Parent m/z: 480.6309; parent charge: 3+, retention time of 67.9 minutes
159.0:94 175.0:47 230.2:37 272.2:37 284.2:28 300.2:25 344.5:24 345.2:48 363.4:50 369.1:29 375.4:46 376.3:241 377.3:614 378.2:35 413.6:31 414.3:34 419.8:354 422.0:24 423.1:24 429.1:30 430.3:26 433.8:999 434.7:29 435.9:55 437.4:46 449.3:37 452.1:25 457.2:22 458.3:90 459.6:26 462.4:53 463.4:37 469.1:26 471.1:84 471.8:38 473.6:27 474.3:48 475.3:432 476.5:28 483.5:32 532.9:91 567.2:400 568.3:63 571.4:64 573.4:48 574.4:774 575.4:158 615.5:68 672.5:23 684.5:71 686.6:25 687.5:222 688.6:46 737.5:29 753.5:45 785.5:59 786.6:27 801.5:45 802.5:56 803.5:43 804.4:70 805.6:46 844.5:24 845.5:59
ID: [+229.1629]-AEHWIVVK[+229.1629], 99%
Elemental formula: C63[13C]8H112N14[15N]2O15
Calculated mass: 1438.8702 Da
Explained intensity: 67%
Bonds covered: 6 of 7
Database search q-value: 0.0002
Precursor neutral mass: 1438.871 Da
Order not fixed by the main ion series: A1-E2
Fragment annotation:
159.0	imm(W)
376.3	y_1
377.3	b_4^2+
430.3	b_2
433.8	b_5^2+
437.4	y_5^2+
458.3	y_2-NH3
475.3	y_2
476.5	y_2 isotope
532.9	b_7^2+
567.2	b_3
568.3	b_3 isotope
574.4	y_3
575.4	y_3 isotope
687.5	y_4
688.6	y_4 isotope
753.5	b_4

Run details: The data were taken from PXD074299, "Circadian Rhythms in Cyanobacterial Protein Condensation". Sample species: Synechococcus elongatus PCC 7942 = FACHB-805. Recorded for this sample: strain: PCC 7942; time: dusk; extract: insoluble pellet fraction. The digestion used trypsin. The instrument in this experiment was Orbitrap Fusion Lumos; ions were fragmented by CID. Fragment masses are of low resolution, good to about 0.5 m/z.